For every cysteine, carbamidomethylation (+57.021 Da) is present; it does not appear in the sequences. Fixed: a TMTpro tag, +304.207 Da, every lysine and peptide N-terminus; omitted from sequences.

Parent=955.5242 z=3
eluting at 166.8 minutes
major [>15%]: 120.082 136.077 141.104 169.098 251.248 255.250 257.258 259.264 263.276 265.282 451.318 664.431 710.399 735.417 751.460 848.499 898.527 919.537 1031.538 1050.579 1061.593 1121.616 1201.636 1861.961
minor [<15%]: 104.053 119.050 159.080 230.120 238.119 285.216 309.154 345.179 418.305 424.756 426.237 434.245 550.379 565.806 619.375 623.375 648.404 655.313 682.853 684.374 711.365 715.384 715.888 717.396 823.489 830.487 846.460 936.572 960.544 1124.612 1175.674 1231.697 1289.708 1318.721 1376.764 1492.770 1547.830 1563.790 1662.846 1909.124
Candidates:
  LTESLAMAPASAVSGLYFSNVK: 0.99
Chemical formula: C117[13C]14H212N26[15N]4O38S
Error: -5.0 ppm
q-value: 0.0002
Precursor neutral mass: 2863.551 Da
Order taken from the database: L1-S4, P9-A10, S11-V13, G15-L16
Explained peaks:
| m/z | ion |
|---|---|
| 451.32 | y1 +K |
| 550.38 | y2 +V |
| 664.43 | y3 +N |
| 751.46 | y4 +S |
| 898.53 | y5 +F |
| 1061.59 | y6 +Y |
| 1231.70 | y8 +GL |
| 1318.72 | y9 +S |
| 735.42 | b4 |
| 848.50 | b5 +L |
| 919.54 | b6 +A |
| 1050.58 | b7 +M |
| 1121.62 | b8 +A |
| 1289.71 | b10 +PA |
| 830.49 | b5-18 |
| 169.10 | int(AP) |
| 104.05 | immonium M |
| 120.08 | immonium F |
| 136.08 | immonium Y |

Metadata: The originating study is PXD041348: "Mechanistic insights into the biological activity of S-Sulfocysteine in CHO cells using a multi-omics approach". Organism(s): Cricetulus griseus. Recorded for this sample: run type: fraction series; strain: CHO-K1 GS; material: cells; extract: tryptic peptides, high pH reversed-phase fraction; fraction: fraction 4. Proteins were subjected to digestion with trypsin. Data were collected on timsTOF Pro.